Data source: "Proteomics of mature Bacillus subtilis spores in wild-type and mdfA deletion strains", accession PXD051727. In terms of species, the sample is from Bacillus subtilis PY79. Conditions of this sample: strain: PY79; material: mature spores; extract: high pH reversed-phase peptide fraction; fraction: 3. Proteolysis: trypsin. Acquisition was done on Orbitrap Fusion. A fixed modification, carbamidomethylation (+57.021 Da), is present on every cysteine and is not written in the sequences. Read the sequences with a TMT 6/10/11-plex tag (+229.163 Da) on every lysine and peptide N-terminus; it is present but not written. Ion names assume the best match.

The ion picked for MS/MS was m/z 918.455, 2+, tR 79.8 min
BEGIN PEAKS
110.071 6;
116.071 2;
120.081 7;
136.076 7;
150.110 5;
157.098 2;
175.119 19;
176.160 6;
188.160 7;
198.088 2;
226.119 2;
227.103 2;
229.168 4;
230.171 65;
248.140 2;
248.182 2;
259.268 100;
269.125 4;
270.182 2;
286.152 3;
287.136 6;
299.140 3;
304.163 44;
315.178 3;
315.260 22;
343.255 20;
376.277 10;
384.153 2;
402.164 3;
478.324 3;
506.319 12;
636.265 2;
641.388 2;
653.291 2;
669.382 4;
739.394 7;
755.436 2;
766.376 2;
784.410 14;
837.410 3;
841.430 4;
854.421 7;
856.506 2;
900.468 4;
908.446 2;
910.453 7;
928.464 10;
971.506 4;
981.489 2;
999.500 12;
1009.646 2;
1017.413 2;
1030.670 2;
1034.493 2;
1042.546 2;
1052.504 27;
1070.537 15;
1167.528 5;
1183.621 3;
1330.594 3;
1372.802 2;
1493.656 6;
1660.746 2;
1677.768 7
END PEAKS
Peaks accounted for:
y1 175.119
y2 304.163
y5 653.291
y6 766.376
y7 837.410
y8 908.446
y10 1052.504
y11 1167.528
y12 1330.594
y13 1493.656
b1 343.255
b2 506.319
b3 669.382
b4 784.410
b5 841.430
b6 928.464
b7 999.500
b8 1070.537
b9 1183.621
y2-18 286.152
y2-17 287.136
y3-17 402.164
y5-17 636.265
y10-18 1034.493
b6-18 910.453
b7-18 981.489
a1 315.260
a2 478.324
a3 641.388
a6 900.468
a7 971.506
a8 1042.546
immonium F 120.081
immonium Y 136.076
intact tag 230.171
Sequences that fit:
#1 IYYDGSAALFSN[Deamidated]ER 99%
Modified residues: deamidation on N12 | Molecular formula: C80[13C]4H123N18[15N]O27 | Calculated monoisotopic mass: 1834.8940 Da | Bonds covered: 11 of 13 | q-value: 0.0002 | Protein match: Calcium-transporting ATPase (yloB, O34431) | Protein positions: 471-484 | Species: Bacillus subtilis